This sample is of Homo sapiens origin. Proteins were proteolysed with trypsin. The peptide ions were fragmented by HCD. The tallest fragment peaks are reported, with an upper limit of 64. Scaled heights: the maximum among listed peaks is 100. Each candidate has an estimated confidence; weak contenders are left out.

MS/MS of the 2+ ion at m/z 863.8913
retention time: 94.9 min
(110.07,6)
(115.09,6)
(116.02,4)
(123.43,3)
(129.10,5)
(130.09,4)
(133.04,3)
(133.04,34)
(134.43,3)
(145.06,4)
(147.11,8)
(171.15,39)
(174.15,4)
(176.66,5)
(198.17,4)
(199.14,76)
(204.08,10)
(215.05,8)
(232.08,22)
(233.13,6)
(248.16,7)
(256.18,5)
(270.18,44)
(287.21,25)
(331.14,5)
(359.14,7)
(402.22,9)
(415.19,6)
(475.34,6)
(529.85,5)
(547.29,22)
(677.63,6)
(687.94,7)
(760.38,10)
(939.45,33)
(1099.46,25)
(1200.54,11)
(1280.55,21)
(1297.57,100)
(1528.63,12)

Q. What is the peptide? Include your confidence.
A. VVAC[+57.0215]PTC[+57.0215]GGMFANNTK
Probability correct: 99%

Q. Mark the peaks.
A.
y(1)	147.11
y(2)	248.16
y(5)	547.29
y(9)	939.45
y(10)	1099.46
y(12)	1297.57
y(14)	1528.63
b(2)	199.14
b(3)	270.18
y(1)-H2O	129.10
y(1)-NH3	130.09
y(12)-NH3	1280.55
a(2)	171.15
AC[+57.0215]-CO internal	204.08
AC[+57.0215] internal	232.08
VAC[+57.0215] internal	331.14
C[+57.0215]PT internal	359.14
imm(C(cam))	133.04

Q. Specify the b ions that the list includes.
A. b2 and b3.

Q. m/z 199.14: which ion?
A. That peak, m/z 199.14, is b(2): the first 2 residues (VV), charge 1+.

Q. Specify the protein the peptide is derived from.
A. Histone H4 transcription factor (HINFP, Q9BQA5), residues 198 to 213.

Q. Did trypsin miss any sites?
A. No site was missed.